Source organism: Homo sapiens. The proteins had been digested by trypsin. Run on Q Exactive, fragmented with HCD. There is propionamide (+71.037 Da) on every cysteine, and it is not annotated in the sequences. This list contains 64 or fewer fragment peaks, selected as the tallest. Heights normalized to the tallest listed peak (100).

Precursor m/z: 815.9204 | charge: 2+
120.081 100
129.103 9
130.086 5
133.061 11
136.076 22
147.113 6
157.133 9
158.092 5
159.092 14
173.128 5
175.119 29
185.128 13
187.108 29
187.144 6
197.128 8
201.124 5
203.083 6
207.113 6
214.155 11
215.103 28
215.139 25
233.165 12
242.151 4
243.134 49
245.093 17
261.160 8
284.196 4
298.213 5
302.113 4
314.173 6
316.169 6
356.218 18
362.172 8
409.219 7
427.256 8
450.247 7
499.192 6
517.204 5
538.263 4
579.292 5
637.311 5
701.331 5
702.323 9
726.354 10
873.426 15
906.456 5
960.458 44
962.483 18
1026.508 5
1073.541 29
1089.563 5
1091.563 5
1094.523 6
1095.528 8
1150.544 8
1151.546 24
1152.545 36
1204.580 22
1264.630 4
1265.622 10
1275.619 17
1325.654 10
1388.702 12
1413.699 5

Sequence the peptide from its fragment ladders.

The precursor m/z of 815.9204 at charge 2+ translates to a neutral mass of 1629.826 Da.

Stepping through the y ions from the C-terminus, beginning from water plus a proton (19.018):
y1 175.119: +156.101 = R
y3 450.247: +275.128 = tentatively F + Q, or K + M(+15.99), order unknown
y4 579.292: +129.045 = E
y5 726.354: +147.062 = F
y6 873.426: +147.072 = F
y7 960.458: +87.032 = S
y8 1073.541: +113.083 = L/I
y9 1204.580: +131.039 = M
y10 1275.619: +71.039 = A
y11 1388.702: +113.083 = L/I
From the final y ion to the whole peptide (MH+): 242.13 = tentatively E + L/I, or K + N, order unknown

Reading the b ions from the N-terminus, with a proton (1.007) as the start:
b2 243.134: +242.127 = tentatively E + L/I, or K + N, order unknown
b3 356.218: +113.084 = L/I
b4 427.256: +71.038 = A

So far the sequence reads <gap 242.127>LAMLSFFE<gap 275.128>R, with masses in place of the unread parts. Each L may be isoleucine.

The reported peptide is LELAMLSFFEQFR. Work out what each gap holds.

The gap of 242.127 is LE, calculated 242.127.
The gap of 275.128 is QF, calculated 275.127.
Calculated mass 1629.823 Da; observed 1629.826 Da.

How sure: firm
Peak identities: {"175.119": "y1", "450.247": "y3", "579.292": "y4", "726.354": "y5", "873.426": "y6", "960.458": "y7", "1073.541": "y8", "1204.580": "y9", "1275.619": "y10", "1388.702": "y11", "243.134": "b2", "356.218": "b3", "427.256": "b4", "158.092": "y1-NH3", "215.139": "a2", "157.133": "int. LA-CO", "173.128": "int. LS-CO", "185.128": "int. LA", "201.124": "int. LS", "203.083": "int. AM", "314.173": "int. ELA", "316.169": "int. LAM", "120.081": "imm F"}